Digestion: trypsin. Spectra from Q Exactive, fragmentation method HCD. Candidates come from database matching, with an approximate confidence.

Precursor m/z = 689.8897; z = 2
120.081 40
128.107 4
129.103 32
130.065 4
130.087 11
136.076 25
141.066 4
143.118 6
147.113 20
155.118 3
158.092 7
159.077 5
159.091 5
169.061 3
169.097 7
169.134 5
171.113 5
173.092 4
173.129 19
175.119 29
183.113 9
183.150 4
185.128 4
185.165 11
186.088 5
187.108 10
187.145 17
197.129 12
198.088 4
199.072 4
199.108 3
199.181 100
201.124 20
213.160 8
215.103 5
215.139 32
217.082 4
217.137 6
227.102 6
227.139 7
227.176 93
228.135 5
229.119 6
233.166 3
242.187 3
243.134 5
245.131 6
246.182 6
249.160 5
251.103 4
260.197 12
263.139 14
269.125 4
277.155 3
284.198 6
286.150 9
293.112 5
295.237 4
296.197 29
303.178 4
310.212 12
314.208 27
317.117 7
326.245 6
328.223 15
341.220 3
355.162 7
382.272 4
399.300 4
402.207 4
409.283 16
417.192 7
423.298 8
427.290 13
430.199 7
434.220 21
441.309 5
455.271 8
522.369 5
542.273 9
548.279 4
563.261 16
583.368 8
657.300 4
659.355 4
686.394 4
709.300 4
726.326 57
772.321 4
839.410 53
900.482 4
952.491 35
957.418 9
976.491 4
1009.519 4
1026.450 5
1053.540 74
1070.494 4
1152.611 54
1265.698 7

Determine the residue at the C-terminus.
Arginine, symbol R.

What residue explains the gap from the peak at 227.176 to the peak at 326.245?
The spacing of 99.069 matches valine (V), whose residue mass is 99.068.

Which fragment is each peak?
175.119 -> y1; 303.178 -> y2; 434.220 -> y3; 563.261 -> y4; 726.326 -> y5; 839.410 -> y6; 952.491 -> y7; 1053.540 -> y8; 1152.611 -> y9; 1265.698 -> y10; 227.176 -> b2; 326.245 -> b3; 427.290 -> b4; 158.092 -> y1-NH3; 286.150 -> y2-NH3; 417.192 -> y3-NH3; 709.300 -> y5-NH3; 409.283 -> b4-H2O; 522.369 -> b5-H2O; 199.181 -> a2; 399.300 -> a4; 173.129 -> internal VT-CO; 183.113 -> internal VT-H2O; 185.165 -> internal LV-CO; 187.145 -> internal TL-CO; 197.129 -> internal TL-H2O; 201.124 -> internal VT; 213.160 -> internal LV; 215.139 -> internal TL; 249.160 -> internal LY-CO; 277.155 -> internal LY; 293.112 -> internal YE; 296.197 -> internal LVT-H2O; 310.212 -> internal TLL-H2O; 314.208 -> internal LVT; 328.223 -> internal TLL; 136.076 -> imm. Y

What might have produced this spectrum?
1. ILVTLLYEMQR: secure

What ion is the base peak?
The ion observed at m/z 199.181 is a2. It represents the first 2 residues (IL), charge 1+, minus CO.

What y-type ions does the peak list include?
y1, y2, y3, y4, y5, y6, y7, y8, y9 and y10.

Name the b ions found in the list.
b2, b3 and b4.

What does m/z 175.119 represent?
The ion y1 accounts for m/z 175.119: the last residue (R), charge 1+.